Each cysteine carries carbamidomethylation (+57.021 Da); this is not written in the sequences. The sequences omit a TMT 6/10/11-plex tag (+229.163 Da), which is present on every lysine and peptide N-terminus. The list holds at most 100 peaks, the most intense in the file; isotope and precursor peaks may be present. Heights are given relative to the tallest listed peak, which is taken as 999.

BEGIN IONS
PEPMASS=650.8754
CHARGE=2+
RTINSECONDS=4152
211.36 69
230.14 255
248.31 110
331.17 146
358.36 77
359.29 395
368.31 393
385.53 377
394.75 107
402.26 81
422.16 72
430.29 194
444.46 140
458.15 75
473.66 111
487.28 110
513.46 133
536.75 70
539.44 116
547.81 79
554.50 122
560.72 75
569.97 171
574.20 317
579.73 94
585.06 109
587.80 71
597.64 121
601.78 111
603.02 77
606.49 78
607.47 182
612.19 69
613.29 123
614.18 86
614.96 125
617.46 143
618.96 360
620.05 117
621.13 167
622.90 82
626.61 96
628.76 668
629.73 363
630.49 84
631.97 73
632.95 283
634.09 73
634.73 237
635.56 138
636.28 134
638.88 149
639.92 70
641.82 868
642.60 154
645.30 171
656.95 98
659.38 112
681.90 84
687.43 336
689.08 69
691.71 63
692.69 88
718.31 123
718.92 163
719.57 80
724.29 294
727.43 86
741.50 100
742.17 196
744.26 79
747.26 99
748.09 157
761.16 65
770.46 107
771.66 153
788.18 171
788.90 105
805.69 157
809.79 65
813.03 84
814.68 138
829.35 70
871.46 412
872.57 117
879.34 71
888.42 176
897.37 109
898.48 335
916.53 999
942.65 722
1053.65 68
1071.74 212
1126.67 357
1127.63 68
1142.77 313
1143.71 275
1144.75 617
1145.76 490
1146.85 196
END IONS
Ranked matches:
- EAGSLTQPLR (0.99)
Theoretical neutral mass: 1299.7350 Da; Precursor error: +1.0 ppm; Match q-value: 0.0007; Protein: RRM domain-containing protein (PAPYR_3030, A0ABQ8UNL8); Protein positions: 580-589; Measured neutral mass: 1299.736 Da
Peak annotations: 385.53 -> y3, 513.46 -> y4, 727.43 -> y6, 814.68 -> y7, 871.46 -> y8, 942.65 -> y9, 359.29 -> b1, 430.29 -> b2, 487.28 -> b3, 574.20 -> b4, 687.43 -> b5, 916.53 -> b7, 1126.67 -> b9, 770.46 -> b6-H2O, 898.48 -> b7-H2O, 331.17 -> a1, 402.26 -> a2, 641.82 -> precursor-H2O++, 872.57 -> y8 13C, 1127.63 -> b9 13C

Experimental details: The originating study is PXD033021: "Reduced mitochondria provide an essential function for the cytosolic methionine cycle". organism=Paratrimastix pyriformis. The proteins were cleaved with trypsin. For these measurements the instrument was Orbitrap Fusion and fragmentation was done by CID. Low-resolution MS/MS; allow 0.5 m/z on fragment masses.